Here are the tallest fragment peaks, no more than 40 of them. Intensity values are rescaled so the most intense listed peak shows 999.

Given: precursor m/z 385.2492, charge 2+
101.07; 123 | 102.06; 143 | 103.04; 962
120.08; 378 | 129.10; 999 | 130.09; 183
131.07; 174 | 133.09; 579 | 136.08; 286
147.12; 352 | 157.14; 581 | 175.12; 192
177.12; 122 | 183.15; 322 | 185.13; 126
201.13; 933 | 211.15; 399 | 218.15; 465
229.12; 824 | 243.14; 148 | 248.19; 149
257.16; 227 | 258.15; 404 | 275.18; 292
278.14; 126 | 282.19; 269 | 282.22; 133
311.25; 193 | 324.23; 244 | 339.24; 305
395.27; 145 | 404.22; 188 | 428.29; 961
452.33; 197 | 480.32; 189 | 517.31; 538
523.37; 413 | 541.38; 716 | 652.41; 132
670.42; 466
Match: VELPIAK, probability 0.70 / VELPLAK, probability 0.25
Leucine and isoleucine cannot be told apart here.
Precursor neutral mass: 768.484 Da
Marked peaks, taking the likeliest candidate:
m/z 102.06: imm(E)
m/z 129.10: y1-H2O
m/z 130.09: y1-NH3
m/z 147.12: y1
m/z 201.13: a2
m/z 218.15: y2
m/z 229.12: b2
m/z 282.19: int(PIA)
m/z 324.23: int(LPI)
m/z 395.27: int(LPIA)
m/z 428.29: y4
m/z 541.38: y5
m/z 652.41: y6-H2O
m/z 670.42: y6

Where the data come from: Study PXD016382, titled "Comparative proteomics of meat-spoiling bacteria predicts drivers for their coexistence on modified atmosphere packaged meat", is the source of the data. Sample details: material: bacterial cells; medium: meat simulation medium; time: exponential growth phase. The digest was prepared with trypsin. Tandem mass spectra were obtained on Q Exactive HF-X by means of HCD fragmentation.